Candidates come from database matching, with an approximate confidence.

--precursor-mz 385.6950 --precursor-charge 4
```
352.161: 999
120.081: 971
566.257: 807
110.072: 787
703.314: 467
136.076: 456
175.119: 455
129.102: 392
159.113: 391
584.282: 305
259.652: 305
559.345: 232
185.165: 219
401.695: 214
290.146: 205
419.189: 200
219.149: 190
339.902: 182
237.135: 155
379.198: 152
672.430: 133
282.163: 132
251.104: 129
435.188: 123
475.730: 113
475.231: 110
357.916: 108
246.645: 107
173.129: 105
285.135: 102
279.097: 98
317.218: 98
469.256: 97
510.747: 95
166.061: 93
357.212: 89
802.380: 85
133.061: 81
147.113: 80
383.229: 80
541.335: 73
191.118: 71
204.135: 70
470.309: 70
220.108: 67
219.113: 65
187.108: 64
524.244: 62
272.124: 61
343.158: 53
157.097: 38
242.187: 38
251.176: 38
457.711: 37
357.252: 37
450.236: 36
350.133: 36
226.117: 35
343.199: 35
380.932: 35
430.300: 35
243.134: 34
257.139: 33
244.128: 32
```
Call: LKDYAFVHFEDR, high
Modified residues: none
Formula: C72H102N18O20
Precursor error: -0.6 ppm
Matched intensity: 61%
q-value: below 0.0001
Species: Homo sapiens
Observed mass: 1538.751 Da
Stretches of unproven order: L1-K2
Matched peaks:
  352.161 y5^2+
  120.081 F immonium
  566.257 y4
  110.072 H immonium
  703.314 y5
  136.076 Y immonium
  175.119 y1
  401.695 y6^2+
  290.146 y2
  419.189 y3
  237.135 int(VH)
  251.104 int(DY-CO)
  475.730 y7^2+ 13C
  475.231 y7^2+
  285.135 int(HF)
  279.097 int(DY)
  510.747 y8^2+
  357.212 b3
  802.380 y6
  191.118 int(AF-CO)
  219.113 int(AF)
  343.158 y5-H2O^2+
  242.187 b2
  350.133 int(DYA)
  257.139 int(HF-CO)
  244.128 int(KD)
Likely interfering peptide: VLEILGK, charge 2, m/z 386.25; its peaks: y1 147.113, y2 204.135, y3 317.218, y4 430.300, y5 559.345, y6 672.430

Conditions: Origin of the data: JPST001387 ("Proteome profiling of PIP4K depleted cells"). Species: Homo sapiens. Sample conditions: strain: U2OS; material: cells. Enzyme used for proteolysis: trypsin. Which instrument? Q Exactive.